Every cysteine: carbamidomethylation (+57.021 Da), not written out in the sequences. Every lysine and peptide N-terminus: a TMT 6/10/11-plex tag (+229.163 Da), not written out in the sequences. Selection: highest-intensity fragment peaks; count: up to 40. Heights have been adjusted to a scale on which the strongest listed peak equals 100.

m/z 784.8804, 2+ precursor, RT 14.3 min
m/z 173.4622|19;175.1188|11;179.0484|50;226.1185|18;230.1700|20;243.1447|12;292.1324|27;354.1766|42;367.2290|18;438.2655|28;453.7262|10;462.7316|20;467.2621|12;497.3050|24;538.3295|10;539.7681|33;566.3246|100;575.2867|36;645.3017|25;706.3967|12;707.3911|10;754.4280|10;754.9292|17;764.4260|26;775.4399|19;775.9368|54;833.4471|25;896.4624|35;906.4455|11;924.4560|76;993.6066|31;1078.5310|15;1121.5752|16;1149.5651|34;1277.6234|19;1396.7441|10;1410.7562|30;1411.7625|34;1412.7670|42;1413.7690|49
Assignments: 179.05: y1 +C, 292.13: y2 +L, 645.30: y6, 367.23: b1 +H, 438.27: b2 +A, 566.32: b3 +Q, 764.43: b5 +PT, 924.46: b6 +C, 462.73: b6++, 1078.53: b8 +PG, 539.77: b8++, 1149.57: b9 +A, 575.29: b9++, 1277.62: b10 +Q, 906.45: b6-H2O, 453.73: b6-H2O++, 538.33: a3, 896.46: a6, 1121.58: a9, 226.12: QP internal, 354.18: PGAQ internal, 467.26: PGAQL internal, 230.17: intact tag
Leading candidate: HAQPTCPGAQLC
Estimated probability: 0.99
Alternative assignments: -
Modified residues: only the fixed ones
Formula: C62[13C]4H106N19[15N]O20S2
Theoretical neutral mass: 1567.7438 Da
Error: +1.5 ppm
Share of listed intensity explained: 62%
Bonds covered: 9 of 11
Source protein: Fatty acid synthase (FASN, P49327)
Protein positions: 1553-1564
Neutral mass: 1567.746 Da
Peptide ends: one end was not made by the enzyme

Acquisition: In terms of species, the sample is from Homo sapiens. The study asks why semen from a short ejaculatory abstinence gives better sperm quality and IVF outcomes. Normal men gave a semen sample after 3–7 days of abstinence and a second one after 1–3 hours, and sperm proteomes and protein lysine modifications were compared between the two abstinence periods. The sample: material: sperm from semen; clinical group: normal. Digested with trypsin. MS/MS on Orbitrap Fusion, fragmentation by HCD.